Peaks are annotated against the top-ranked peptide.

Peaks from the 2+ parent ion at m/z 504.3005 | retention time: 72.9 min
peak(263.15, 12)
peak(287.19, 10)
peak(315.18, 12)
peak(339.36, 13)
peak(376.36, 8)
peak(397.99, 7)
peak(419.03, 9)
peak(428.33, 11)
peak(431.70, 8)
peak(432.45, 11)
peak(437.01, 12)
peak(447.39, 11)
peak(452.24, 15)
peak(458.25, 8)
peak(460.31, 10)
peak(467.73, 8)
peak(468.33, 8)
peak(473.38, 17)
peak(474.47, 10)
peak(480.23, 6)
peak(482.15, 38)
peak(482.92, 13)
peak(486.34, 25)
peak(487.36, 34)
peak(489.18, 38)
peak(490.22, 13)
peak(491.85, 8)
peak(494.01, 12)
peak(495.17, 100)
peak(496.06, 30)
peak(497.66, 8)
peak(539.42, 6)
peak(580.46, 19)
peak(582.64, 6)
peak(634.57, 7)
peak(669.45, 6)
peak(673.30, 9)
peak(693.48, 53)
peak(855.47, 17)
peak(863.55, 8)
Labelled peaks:
| m/z | ion |
|---|---|
| 339.36 | y2+ +WK[+6.0201] |
| 452.24 | y3+ +L |
| 580.46 | y4+ +Q |
| 693.48 | y5+ +L |
| 863.55 | y7+ +GL |
| 432.45 | y7++ |
| 315.18 | b4+ |
| 428.33 | b5+ +L |
| 669.45 | b7+ +QL |
| 855.47 | b8+ +W |
| 539.42 | b6-NH3+ |
| 495.17 | p-H2O++ |
Putative IDs:
1) SGGLLQLWK[+6.0201] (near certain)
Calculated mass: 1006.5907 Da; Precursor mass error: -4.2 ppm; Bond coverage: 6 of 8; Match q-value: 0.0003; Observed mass: 1006.586 Da

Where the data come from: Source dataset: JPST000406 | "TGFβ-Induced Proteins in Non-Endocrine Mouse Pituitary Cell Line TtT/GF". Sample species: Mus musculus. The sample: strain: TtT/GF; material: cultured cells; silac mix: vehicle (light) and TGFβ (heavy); fraction: fraction 22. Protease for the digest: trypsin. Instrument | LTQ Orbitrap. Fragment masses are of low resolution, good to about 0.5 m/z.